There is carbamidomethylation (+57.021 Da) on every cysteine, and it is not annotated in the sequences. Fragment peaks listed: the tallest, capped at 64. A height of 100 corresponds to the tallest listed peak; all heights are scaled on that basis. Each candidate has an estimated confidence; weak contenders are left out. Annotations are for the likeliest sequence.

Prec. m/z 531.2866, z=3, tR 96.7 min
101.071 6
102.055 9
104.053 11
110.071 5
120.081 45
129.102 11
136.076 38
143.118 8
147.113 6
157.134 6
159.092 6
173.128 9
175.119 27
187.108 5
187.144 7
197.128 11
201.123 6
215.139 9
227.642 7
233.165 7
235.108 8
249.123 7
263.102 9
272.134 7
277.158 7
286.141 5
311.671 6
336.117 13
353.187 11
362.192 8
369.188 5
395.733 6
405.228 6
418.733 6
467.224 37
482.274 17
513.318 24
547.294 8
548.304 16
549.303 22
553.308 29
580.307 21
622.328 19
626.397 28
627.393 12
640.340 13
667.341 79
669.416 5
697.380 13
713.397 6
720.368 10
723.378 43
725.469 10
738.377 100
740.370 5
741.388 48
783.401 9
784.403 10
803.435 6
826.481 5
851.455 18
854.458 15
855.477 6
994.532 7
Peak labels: 175.119 is y1 | 467.224 is y3 | 580.307 is y4 | 667.341 is y5 | 738.377 is y6 | 851.455 is y7 | 272.134 is b2 | 369.188 is b3 | 482.274 is b4 | 553.308 is b5 | 277.158 is b5++ | 640.340 is b6 | 741.388 is b7 | 720.368 is y6-H2O | 622.328 is b6-H2O | 311.671 is b6-H2O++ | 723.378 is b7-H2O | 362.192 is b7-H2O++ | 418.733 is b8-H2O++ | 994.532 is b10-H2O | 713.397 is a7 | 173.128 is int. SL-CO | 187.144 is int. TL-CO | 197.128 is int. TL-H2O | 201.123 is int. SL | 215.139 is int. TL | 102.055 is imm. E | 136.076 is imm. Y
Peptide call: RDPIASTLASLYER, 99%
PTMs: none
Calculated monoisotopic mass: 1590.8366 Da
Share of listed intensity explained: 61%
Cleavages seen: 11 of 13
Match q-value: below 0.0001

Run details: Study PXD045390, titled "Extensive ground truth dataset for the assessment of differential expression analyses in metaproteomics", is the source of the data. Digestion of the proteins employed trypsin. Mass spectrometer: Orbitrap Exploris 480. Fragmentation method: HCD.